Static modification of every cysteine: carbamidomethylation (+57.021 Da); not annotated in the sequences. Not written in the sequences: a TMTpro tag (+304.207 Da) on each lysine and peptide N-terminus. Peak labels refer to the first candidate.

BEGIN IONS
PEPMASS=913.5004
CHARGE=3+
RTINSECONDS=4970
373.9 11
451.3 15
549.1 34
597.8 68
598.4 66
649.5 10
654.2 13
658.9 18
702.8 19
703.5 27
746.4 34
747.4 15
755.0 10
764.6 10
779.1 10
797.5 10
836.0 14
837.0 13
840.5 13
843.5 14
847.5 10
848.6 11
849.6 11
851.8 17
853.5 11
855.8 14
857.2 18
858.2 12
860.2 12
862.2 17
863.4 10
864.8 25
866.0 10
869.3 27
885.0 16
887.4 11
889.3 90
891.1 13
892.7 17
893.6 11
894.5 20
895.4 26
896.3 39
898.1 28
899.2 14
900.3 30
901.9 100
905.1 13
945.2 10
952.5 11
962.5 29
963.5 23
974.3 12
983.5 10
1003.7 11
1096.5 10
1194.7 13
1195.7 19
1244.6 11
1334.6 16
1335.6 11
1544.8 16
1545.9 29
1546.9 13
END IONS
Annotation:
373.9  y4^2+
451.3  y1
549.1  y8-98^2+ or y7^2+
597.8  y8^2+
649.5  y3
654.2  y10-98^2+ or y9^2+
658.9  b11-18^2+
702.8  y10^2+
746.4  y4
747.4  y4 M+1
840.5  y13^2+
843.5  b6-18
857.2  b15^2+
889.3  y14^2+
895.4  y5-18
962.5  b7
963.5  b7 M+1
983.5  y16^2+
1194.7  y8
1334.6  b11
1335.6  b11 M+1
1544.8  b13
Best candidate: TAPVTSTPSSTPIPALS[+79.9663]PPTK (99%)
PTMs: phosphorylation on S17
Theoretical neutral mass: 2737.4800 Da
Mass error: -0.2 ppm
Cleavages seen: 9 of 20
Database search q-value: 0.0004
Residues whose order the peaks leave open: T1-T5, S6-T7, S9-T11, P12-I13, P14-A15, L16-S17, P19-T20

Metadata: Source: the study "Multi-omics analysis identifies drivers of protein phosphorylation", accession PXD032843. Sample origin: Mus musculus. The sample: strain: Collaborative Cross strains (mixed in multiplex); material: kidney; treatment: fasted 6 hours; extract: Fe-NTA phosphopeptide enrichment; multiplexed samples: male and female mice of 58 Collaborative Cross strains plus pooled reference. The digesting enzyme was trypsin. Acquired with CID fragmentation. Fragment m/z values are accurate only to about 0.5.